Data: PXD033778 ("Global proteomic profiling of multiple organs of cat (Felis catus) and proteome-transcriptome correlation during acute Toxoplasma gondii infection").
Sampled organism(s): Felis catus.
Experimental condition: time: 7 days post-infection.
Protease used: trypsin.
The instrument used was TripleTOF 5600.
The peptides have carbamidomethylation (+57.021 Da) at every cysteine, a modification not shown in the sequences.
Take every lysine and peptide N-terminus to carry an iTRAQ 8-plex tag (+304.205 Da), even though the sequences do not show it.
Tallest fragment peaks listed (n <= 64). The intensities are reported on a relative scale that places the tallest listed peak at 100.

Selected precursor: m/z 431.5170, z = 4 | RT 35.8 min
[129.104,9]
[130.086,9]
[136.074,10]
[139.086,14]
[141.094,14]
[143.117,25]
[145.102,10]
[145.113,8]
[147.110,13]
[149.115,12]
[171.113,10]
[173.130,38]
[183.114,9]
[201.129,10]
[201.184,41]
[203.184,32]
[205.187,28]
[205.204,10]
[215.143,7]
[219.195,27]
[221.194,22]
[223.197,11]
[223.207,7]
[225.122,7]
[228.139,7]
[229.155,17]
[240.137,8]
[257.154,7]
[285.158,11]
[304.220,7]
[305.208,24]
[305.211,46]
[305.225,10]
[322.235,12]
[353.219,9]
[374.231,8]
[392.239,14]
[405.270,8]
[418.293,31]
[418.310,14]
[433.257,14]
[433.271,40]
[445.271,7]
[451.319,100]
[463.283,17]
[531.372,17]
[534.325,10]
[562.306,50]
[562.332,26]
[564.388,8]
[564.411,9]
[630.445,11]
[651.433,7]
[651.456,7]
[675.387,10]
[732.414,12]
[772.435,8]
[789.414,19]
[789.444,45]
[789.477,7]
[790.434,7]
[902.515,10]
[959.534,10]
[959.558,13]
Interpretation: QELGGLGISIK
Confidence: firm
Other possibilities: none found
Formula: C63[13C]14H135N19[15N]2O22 | Precursor error: -6.5 ppm | Intensity explained: 33% | Backbone bonds with an ion: 10 of 10 | Source protein: Syntrophin beta 1 (SNTB1, A0ABI7Y0W7) | Residues: 113-123 | Organism: Felis catus | Neutral mass: 1722.039 Da
Ion assignments: 451.319 (y1+), 564.411 (y2+), 651.433 (y3+), 433.271 (b1+), 562.306 (b2+), 675.387 (b3+), 732.414 (b4+), 789.444 (b5+), 902.515 (b6+), 959.558 (b7+), 405.270 (a1+), 534.325 (a2+), 305.211 (whole tag)